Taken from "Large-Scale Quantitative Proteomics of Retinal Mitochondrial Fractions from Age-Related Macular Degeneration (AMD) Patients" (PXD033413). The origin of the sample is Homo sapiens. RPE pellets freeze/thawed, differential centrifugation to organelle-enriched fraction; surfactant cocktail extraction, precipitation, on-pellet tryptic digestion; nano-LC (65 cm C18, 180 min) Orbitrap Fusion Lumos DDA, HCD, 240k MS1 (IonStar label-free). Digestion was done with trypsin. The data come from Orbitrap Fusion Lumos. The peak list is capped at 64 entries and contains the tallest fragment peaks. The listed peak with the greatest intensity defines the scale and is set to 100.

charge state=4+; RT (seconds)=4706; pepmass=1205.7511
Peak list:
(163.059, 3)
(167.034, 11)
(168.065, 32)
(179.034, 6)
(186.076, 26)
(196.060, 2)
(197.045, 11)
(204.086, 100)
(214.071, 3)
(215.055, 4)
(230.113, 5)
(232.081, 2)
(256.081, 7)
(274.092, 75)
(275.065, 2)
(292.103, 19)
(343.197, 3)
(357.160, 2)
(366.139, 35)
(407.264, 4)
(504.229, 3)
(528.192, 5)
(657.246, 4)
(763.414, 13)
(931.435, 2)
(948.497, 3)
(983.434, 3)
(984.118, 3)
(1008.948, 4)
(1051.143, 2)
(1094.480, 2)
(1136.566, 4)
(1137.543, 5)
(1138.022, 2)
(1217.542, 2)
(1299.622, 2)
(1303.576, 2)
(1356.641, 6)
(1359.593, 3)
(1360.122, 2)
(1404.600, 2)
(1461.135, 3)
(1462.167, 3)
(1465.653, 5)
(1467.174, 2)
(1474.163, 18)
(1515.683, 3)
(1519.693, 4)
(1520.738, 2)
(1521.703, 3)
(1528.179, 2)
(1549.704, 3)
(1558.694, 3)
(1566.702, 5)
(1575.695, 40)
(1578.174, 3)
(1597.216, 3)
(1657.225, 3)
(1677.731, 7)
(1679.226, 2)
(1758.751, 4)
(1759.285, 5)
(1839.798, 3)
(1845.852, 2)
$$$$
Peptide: TQLGN(HexNAc3Hex6NeuAc1)C(cam)SGIGDSTHYGYSTGQPC(cam)VFIK, very likely
Modified residues: an N-glycan of composition HexNAc3Hex6NeuAc1 on N5, carbamidomethylation on C6 and carbamidomethylation on C23
Monoisotopic mass: 4818.9781 Da
Matched intensity: 75%
Backbone bonds with an ion: 11 of 26
Protein match: Sodium/potassium-transporting ATPase subunit beta-2 (ATP1B2, P14415)
Protein positions: 155-181
Annotated peaks: 407.264 y_3 | 763.414 y_6 | 948.497 y_8 | 1136.566 y_10 | 1299.622 y_11 | 1356.641 y_12 | 1008.948 y_18++ | 1137.543 y_21++ | 1217.542 y_22++ | 1359.593 y_25++ | 230.113 b_2 | 343.197 b_3 | 931.435 b_9 | 168.065 HexNAc-2H2O | 186.076 HexNAc-H2O | 204.086 HexNAc | 274.092 NeuAc-H2O | 292.103 NeuAc | 366.139 HexHexNAc | 528.192 Hex2HexNAc | 657.246 HexHexNAcNeuAc | 1474.163 Y0++ | 1575.695 Y1++ | 357.160 PC(cam)V internal | 504.229 PC(cam)VF internal